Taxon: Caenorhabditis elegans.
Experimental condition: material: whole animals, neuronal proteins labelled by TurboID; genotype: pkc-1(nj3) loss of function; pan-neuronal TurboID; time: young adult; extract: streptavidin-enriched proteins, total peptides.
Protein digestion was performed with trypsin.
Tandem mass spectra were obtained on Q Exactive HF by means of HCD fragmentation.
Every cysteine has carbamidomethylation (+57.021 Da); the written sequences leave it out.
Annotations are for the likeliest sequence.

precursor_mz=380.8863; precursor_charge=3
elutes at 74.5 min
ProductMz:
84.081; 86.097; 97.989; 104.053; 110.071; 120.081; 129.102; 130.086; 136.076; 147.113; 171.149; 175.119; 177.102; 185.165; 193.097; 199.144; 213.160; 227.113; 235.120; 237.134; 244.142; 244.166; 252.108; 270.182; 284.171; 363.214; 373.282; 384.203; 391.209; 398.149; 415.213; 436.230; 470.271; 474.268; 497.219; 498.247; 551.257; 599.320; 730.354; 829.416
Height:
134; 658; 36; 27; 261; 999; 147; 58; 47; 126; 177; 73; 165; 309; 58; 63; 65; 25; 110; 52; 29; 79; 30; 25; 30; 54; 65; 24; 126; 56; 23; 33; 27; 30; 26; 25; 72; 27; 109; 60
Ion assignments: 147.113 (y1 +K), 470.271 (y4 +HVS), 599.320 (y5 +E), 730.354 (y6 +M), 829.416 (y7 +V), 415.213 (y7 2+), 213.160 (b2 +VI), 129.102 (y1-H2O), 130.086 (y1-NH3), 185.165 (a2), 398.149 (internal MEH), 497.219 (internal VMEH), 84.081 (K-NH3 immonium), 86.097 (L/I immonium), 104.053 (M immonium), 110.071 (H immonium)
Assignment: VIVVMEHVSK
Certainty: high
Molecular formula: C51H89N13O14S
Theoretical neutral mass: 1139.6373 Da
Error: -0.2 ppm
Explained intensity: 47%
Bond coverage: 6 of 9
Protein match: Probable succinyl-CoA:3-ketoacid coenzyme A transferase, mitochondrial (C05C10.3, Q09450)
Residues: 435-444
Taxon: Caenorhabditis elegans